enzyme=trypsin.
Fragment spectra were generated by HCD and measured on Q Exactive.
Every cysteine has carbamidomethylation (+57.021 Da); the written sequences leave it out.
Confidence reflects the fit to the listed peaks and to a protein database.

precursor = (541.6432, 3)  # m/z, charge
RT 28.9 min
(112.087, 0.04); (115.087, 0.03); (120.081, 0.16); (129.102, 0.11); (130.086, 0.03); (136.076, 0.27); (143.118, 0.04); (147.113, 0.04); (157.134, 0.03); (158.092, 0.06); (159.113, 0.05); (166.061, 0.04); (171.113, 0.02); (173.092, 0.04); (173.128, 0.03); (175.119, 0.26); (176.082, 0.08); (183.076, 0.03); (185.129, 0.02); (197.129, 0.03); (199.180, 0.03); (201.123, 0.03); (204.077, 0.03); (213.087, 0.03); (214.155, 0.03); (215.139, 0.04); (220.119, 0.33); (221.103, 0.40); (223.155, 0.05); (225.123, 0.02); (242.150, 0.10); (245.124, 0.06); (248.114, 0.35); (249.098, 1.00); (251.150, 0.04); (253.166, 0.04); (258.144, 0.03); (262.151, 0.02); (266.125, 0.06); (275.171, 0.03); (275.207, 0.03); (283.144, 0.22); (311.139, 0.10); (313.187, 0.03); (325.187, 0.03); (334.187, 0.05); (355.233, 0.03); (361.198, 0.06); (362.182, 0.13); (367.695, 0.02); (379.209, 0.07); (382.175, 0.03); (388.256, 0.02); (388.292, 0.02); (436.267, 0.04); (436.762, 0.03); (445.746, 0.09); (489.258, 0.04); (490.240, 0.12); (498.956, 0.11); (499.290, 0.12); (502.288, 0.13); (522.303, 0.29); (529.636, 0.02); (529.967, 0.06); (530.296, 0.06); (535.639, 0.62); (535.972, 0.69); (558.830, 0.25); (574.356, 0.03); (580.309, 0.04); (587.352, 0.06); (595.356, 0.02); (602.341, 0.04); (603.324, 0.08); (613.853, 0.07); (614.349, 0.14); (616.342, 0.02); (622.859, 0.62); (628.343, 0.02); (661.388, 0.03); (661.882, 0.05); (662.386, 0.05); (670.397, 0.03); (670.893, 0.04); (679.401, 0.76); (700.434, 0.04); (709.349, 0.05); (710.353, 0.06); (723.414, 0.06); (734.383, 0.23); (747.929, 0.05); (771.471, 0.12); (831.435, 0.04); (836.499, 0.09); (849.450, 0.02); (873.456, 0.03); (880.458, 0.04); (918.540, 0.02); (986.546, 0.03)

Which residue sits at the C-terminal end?
Residue: arginine (R).

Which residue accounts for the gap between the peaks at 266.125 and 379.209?
The gap comes to 113.084. The residue that fits is leucine or isoleucine (L/I), residue mass 113.084.

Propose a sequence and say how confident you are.
- QHIQLIRPDFLSR - secure, 99%

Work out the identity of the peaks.
112.087 -> imm. R-NH3, 120.081 -> imm. F, 158.092 -> y1-NH3, 173.128 -> int LS-CO, 175.119 -> y1, 201.123 -> int LS, 213.087 -> int PD, 214.155 -> int IQ-CO, 223.155 -> int HI-CO, 242.150 -> int IQ, 245.124 -> y2-NH3, 248.114 -> b2-H2O, 249.098 -> b2-NH3, 251.150 -> int HI, 262.151 -> y2, 266.125 -> b2, 355.233 -> int IQL, 361.198 -> b3-H2O, 362.182 -> b3-NH3, 367.695 -> y6²⁺, 379.209 -> b3, 436.267 -> b7-H2O²⁺, 436.762 -> b7-NH3²⁺, 445.746 -> y7²⁺, 489.258 -> b4-H2O, 490.240 -> b4-NH3, 498.956 -> y12³⁺, 499.290 -> y12³⁺+i, 502.288 -> y8²⁺, 522.303 -> y4, 535.639 -> precursor-H2O³⁺, 535.972 -> precursor-NH3³⁺, 558.830 -> y9²⁺, 602.341 -> b5-H2O, 603.324 -> b5-NH3, 613.853 -> y10-H2O²⁺, 614.349 -> y10-NH3²⁺, 622.859 -> y10²⁺, 670.397 -> y11-H2O²⁺, 670.893 -> y11-NH3²⁺, 679.401 -> y11²⁺, 734.383 -> y6, 747.929 -> y12²⁺, 873.456 -> y7-NH3, 986.546 -> y8-NH3